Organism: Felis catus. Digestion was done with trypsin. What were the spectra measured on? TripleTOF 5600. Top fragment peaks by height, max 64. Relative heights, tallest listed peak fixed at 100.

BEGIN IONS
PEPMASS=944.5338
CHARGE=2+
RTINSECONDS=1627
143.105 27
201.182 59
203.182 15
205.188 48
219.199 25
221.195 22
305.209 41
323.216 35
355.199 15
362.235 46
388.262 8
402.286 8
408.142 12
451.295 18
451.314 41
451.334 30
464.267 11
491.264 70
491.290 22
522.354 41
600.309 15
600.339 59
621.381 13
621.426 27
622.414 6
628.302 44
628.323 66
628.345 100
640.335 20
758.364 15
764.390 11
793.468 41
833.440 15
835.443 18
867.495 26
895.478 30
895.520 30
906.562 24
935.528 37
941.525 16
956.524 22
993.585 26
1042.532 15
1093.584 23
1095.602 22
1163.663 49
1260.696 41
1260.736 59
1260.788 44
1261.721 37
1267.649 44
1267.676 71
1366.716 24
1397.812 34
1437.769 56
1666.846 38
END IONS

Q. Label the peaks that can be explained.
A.
- b3, 628.345
- y10, 1260.736
- a3, 600.339
- b12, 1437.769
- b1, 362.235
- b10, 1267.649
- y1, 451.314
- y2, 522.354
- whole tag, 305.209
- y5, 793.468
- prec-H2O++, 935.528
- y11, 1397.812
- b6, 895.478
- y3, 621.426
- a6, 867.495
- y7, 993.585
- y6, 906.562
- b11, 1366.716
- b8, 1095.602
- internal-PGLS, 355.199
- b5-H2O, 764.390

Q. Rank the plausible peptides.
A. (+304.21)-GEHPGLSIGDVAK(+304.21)
Certainty: 99%

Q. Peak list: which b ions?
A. b1, b3, b6, b8, b10, b11 and b12.

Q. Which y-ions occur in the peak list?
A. y1, y2, y3, y5, y6, y7, y10 and y11.